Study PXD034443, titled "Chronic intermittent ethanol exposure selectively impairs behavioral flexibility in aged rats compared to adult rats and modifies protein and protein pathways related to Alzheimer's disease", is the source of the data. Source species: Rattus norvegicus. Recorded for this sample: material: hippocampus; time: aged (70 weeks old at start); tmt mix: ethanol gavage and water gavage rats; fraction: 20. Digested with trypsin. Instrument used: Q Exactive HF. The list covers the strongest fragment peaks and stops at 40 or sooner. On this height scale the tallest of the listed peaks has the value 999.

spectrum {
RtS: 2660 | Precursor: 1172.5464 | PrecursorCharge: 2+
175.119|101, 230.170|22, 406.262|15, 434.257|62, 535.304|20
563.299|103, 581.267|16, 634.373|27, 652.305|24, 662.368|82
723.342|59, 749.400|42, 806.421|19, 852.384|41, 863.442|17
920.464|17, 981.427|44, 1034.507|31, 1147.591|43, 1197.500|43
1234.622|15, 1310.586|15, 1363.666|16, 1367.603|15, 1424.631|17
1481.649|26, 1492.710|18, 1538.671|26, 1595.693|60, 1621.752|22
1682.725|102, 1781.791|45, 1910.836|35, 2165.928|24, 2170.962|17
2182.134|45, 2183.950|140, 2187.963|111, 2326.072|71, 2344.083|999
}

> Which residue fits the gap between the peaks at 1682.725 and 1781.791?
The match is valine (V): gap 99.066, residue mass 99.068.

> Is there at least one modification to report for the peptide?
Yes. Present: a TMTpro tag on the N-terminus.

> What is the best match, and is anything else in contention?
{"[TMTpro]-EEVSGGGGGISEEEAAQYDR": 0.99}

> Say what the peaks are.
175.119 = y1 | 581.267 = y4 | 652.305 = y5 | 723.342 = y6 | 852.384 = y7 | 981.427 = y8 | 1197.500 = y10 | 1310.586 = y11 | 1367.603 = y12 | 1424.631 = y13 | 1481.649 = y14 | 1538.671 = y15 | 1595.693 = y16 | 1682.725 = y17 | 1781.791 = y18 | 1910.836 = y19 | 434.257 = b1 | 563.299 = b2 | 662.368 = b3 | 749.400 = b4 | 806.421 = b5 | 863.442 = b6 | 920.464 = b7 | 1034.507 = b9 | 1147.591 = b10 | 1234.622 = b11 | 1363.666 = b12 | 1492.710 = b13 | 1621.752 = b14 | 406.262 = a1 | 535.304 = a2 | 634.373 = a3 | 2344.083 = prec